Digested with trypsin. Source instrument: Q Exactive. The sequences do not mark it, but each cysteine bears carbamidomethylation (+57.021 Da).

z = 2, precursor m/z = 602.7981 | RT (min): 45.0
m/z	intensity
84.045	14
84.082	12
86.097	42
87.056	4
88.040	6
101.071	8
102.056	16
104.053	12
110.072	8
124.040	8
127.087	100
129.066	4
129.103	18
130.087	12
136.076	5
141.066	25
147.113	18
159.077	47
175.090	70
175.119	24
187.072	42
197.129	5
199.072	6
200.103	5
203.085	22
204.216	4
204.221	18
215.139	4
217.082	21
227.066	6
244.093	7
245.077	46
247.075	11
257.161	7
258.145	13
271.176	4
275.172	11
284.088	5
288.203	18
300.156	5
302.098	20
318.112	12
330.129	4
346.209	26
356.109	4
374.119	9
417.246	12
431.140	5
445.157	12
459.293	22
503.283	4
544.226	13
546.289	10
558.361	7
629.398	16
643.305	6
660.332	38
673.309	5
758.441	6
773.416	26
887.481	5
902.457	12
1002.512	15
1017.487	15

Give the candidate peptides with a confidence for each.
AMDEEAVIAQK (prob. 99%)

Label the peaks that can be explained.
84.045 is imm(E-H2O), 84.082 is imm(K-NH3), 86.097 is imm(L/I), 88.040 is imm(D), 101.071 is imm(Q), 102.056 is imm(E), 104.053 is imm(M), 129.103 is y1-H2O, 130.087 is y1-NH3, 147.113 is y1, 175.090 is a2, 203.085 is b2, 257.161 is y2-H2O, 258.145 is y2-NH3, 275.172 is y2, 300.156 is internal EAV, 318.112 is b3, 330.129 is internal EEA, 346.209 is y3, 356.109 is internal DEE-H2O, 374.119 is internal DEE, 445.157 is internal DEEA, 459.293 is y4, 558.361 is y5, 629.398 is y6, 758.441 is y7, 887.481 is y8, 1002.512 is y9

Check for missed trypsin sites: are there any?
It has none.

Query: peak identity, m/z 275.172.
mz=275.172; ion=y2; description=the last 2 residues (QK), charge 1+